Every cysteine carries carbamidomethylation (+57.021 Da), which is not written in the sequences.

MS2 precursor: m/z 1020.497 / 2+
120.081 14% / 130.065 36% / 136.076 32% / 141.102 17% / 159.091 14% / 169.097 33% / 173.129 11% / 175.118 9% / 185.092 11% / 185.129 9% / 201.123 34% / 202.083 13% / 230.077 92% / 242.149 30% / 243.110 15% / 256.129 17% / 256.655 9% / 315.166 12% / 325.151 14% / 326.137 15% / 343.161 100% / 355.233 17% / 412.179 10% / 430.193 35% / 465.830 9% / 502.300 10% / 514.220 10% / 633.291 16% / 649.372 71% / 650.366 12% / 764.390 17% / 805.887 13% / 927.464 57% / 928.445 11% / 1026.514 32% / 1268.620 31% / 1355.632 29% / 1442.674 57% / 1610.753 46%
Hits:
* NDLSPASSGNAVYDFFIGR(+10), 0.90
Monoisotopic mass: 2038.9624 Da; Precursor neutral mass: 2038.979 Da
Identified fragments:
343.161 b3+
230.077 b2+
649.372 y5+
927.464 y7+
1442.674 y13+
1610.753 y15+
430.193 b4+
201.123 int. LS
169.097 int. PA
136.076 immonium Y
1026.514 y8+
1268.620 y11+
242.149 y2+
256.129 int. SPA
141.102 int. PA-CO
355.233 y3+
764.390 y6+
326.137 b3-NH3+
243.110 int. GNA
325.151 b3-H2O+
120.081 immonium F
202.083 a2+
805.887 y15++
315.166 a3+
173.129 int. LS-CO
185.092 int. SP
502.300 y4+
412.179 b4-H2O+
185.129 y1+

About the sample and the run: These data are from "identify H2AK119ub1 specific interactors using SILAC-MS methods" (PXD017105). The analysed material came from Homo sapiens. Experimental condition: strain: HEK293T; material: nuclear extract pull-down; extract: mononucleosome pull-down, in-gel digest; bait: H2AK119ub1 mononucleosome and unmodified H2A mononucleosome mixed. The protein sample was treated with trypsin for digestion. Instrument = Q Exactive; fragmentation = HCD.